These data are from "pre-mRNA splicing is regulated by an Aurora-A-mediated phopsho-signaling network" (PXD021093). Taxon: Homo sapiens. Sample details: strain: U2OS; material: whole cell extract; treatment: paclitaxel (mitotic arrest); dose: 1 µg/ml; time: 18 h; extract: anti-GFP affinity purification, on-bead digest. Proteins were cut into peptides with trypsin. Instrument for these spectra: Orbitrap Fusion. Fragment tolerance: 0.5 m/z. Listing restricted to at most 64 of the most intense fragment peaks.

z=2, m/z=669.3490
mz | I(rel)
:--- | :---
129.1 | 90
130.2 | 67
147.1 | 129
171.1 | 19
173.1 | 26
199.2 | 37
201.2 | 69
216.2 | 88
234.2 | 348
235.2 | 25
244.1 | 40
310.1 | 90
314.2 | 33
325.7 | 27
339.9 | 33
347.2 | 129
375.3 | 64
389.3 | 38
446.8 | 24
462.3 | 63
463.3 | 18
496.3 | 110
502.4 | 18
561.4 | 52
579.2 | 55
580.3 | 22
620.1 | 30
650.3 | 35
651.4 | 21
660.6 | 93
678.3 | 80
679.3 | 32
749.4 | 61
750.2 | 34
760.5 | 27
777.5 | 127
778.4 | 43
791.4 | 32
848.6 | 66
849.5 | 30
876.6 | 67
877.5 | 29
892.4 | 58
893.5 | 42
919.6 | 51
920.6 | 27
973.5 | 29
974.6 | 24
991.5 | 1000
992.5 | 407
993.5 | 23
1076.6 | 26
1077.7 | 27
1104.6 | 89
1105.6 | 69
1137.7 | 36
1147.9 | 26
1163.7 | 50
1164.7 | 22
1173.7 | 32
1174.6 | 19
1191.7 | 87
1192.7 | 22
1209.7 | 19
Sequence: SQMLKQM(+15.99)QLSK
Estimated confidence: 95%
Mods: oxidation on M7; Molecular formula: C55H100N16O18S2; Intensity explained: 50%; Bond coverage: 3 of 10; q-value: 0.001; Neutral mass: 1336.683 Da
Labelled peaks:
* 147.1 = y1
* 234.2 = y2
* 216.2 = b2
* 1104.6 = b9
* 1191.7 = b10
* 129.1 = y1-H2O
* 199.2 = b2-NH3
* 973.5 = b8-H2O
* 1173.7 = b10-H2O
* 1076.6 = a9
* 1163.7 = a10
* 347.2 = b3 or y3
* 496.3 = y8(2+) or b8(2+)
* 991.5 = y8 or b8
* 660.6 = precursor-H2O(2+)
* 1192.7 = b10 M+1